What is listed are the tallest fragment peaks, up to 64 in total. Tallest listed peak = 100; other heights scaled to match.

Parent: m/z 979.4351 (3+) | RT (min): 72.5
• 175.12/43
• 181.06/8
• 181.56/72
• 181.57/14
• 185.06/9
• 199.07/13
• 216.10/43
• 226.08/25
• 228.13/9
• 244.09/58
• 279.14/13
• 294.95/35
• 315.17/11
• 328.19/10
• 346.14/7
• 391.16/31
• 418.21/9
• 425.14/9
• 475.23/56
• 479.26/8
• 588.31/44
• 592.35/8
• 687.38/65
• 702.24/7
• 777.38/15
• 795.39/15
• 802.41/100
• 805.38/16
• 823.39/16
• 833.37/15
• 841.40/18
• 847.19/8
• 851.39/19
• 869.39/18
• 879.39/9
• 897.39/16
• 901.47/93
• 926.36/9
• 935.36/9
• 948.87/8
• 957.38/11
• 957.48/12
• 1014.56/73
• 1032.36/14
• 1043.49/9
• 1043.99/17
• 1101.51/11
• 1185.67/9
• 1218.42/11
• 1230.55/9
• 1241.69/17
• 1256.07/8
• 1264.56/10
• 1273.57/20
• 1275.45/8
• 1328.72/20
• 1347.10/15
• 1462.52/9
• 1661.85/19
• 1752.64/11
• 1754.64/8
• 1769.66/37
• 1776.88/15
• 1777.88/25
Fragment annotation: y_1 at 175.12; a_2 at 216.10; b_2-H2O at 226.08; b_2 at 244.09; internal-LVD at 328.19; b_3 at 391.16; y_3 at 418.21; internal-DGDH at 425.14; y_4 at 475.23; y_5 at 588.31; y_6 at 687.38; y_7 at 802.41; y_8 at 901.47; y_17^2 at 957.48; y_9 at 1014.56; y_19^2 at 1043.49; y_19^2 13C at 1043.99; y_10 at 1185.67; y_23-H2O^2 at 1264.56; y_23^2 at 1273.57; y_24^2 at 1347.10; y_16 at 1776.88; y_16 13C at 1777.88
Match: NEFSEEDGDHNGEFSGK[Carbamyl]LVDVLGQDR
Estimated probability: 85%
Not ruled out: none close
Mods: carbamylation on K17 | Theoretical neutral mass: 2935.2856 Da | Precursor error: -0.7 ppm | Explained intensity: 57% | Cleavages seen: 14 of 25 | Protein match: eIF-2-alpha kinase activator GCN1 (GCN1, P33892) | Protein positions: 1801-1826 | Protein's organism: Saccharomyces cerevisiae | Precursor neutral mass: 2935.283 Da | Order taken from the database: N1-E2, S4-D7, G8-D9, N11-G16, Q24-D25

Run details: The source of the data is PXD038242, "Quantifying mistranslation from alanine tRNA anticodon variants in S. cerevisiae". Sampled organism(s): Saccharomyces cerevisiae. Conditions of this sample: material: cells; medium: medium lacking leucine and uracil. Digestion of the proteins employed trypsin. The peptide ions were fragmented by HCD; the mass spectrometer was Orbitrap Eclipse.